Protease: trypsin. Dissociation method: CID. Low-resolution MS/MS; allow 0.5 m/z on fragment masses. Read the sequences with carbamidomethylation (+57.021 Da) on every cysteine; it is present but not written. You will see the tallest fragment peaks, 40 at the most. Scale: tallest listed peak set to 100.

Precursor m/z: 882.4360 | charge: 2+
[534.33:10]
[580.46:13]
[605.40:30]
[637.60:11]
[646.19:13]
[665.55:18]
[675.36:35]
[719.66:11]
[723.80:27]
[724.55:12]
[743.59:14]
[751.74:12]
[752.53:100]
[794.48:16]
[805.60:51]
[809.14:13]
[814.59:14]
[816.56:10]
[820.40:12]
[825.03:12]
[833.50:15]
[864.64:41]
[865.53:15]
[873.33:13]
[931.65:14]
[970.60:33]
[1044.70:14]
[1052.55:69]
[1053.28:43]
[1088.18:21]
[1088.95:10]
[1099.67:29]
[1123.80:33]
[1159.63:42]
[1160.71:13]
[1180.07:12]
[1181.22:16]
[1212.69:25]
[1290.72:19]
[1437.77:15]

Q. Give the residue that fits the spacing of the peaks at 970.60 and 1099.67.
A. Difference 129.07, in line with glutamate (E) (residue mass 129.04).

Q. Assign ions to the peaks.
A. 605.40 y5 | 833.50 y7 +LD | 970.60 y8 +H | 1099.67 y9 +E | 1212.69 y10 +L | 675.36 y11²⁺ +H | 752.53 y13²⁺ +GP | 809.14 y14²⁺ +I | 665.55 b6 | 794.48 b7 +E | 931.65 b8 +H | 1044.70 b9 +L | 1159.63 b10 +D | 580.46 b10²⁺ | 1290.72 b11 +M | 1437.77 b12 +F | 719.66 b12²⁺ | 805.60 b14²⁺ +GD | 816.56 y7-NH3 | 743.59 y13-H2O²⁺ | 534.33 b5-H2O | 1160.71 b10 13C

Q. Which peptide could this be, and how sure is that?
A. FIGPHLEHLDMFGDK[Label:13C(6)15N(2)] [0.99]

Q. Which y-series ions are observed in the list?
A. y5, y7, y8, y9, y10, y11, y13 and y14.

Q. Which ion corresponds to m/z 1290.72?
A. The ion b11 accounts for m/z 1290.72: the first 11 residues (FIGPHLEHLDM), charge 1+.

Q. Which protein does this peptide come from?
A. Pyruvate carboxylase (pycA, A0A0H3JRU9), residues 105 to 119.

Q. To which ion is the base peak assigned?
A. m/z 752.53: y13²⁺, the last 13 residues (GPHLEHLDMFGDK), charge 2+.